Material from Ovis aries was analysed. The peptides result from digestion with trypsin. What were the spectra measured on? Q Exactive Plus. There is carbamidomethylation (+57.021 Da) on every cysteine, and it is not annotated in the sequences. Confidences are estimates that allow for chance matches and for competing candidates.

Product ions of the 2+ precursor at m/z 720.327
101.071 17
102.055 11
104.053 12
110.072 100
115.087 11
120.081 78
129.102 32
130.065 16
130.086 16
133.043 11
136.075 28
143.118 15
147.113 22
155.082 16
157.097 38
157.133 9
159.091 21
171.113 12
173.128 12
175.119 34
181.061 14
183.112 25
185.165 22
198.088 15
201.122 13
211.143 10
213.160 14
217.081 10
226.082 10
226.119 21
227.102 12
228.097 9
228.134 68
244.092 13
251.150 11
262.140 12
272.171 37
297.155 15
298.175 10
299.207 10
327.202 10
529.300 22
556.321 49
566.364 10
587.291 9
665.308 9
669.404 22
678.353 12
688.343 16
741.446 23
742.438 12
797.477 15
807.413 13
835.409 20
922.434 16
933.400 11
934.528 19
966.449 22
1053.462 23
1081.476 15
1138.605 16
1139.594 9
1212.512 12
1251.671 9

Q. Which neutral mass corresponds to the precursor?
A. By the relation M = (m/z − 1.00728) × 2, M is 1438.639 Da.

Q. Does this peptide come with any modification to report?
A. No, none to report.

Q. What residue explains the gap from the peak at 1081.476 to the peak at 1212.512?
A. The gap equals 131.036 and corresponds to methionine (M), which has a residue mass of 131.040.

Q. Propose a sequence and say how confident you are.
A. LNMDMFTWEPR
Chance of being right: 99%

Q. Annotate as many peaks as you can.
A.
102.055: immonium E
104.053: immonium M
120.081: immonium F
159.091: immonium W
175.119: y_1
228.134: b_2
272.171: y_2
587.291: y_4
688.343: y_5
835.409: y_6
966.449: y_7
1081.476: y_8
1212.512: y_9

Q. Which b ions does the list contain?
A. b2.

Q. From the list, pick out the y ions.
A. y1, y2, y4, y5, y6, y7, y8 and y9.

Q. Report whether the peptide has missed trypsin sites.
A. None present.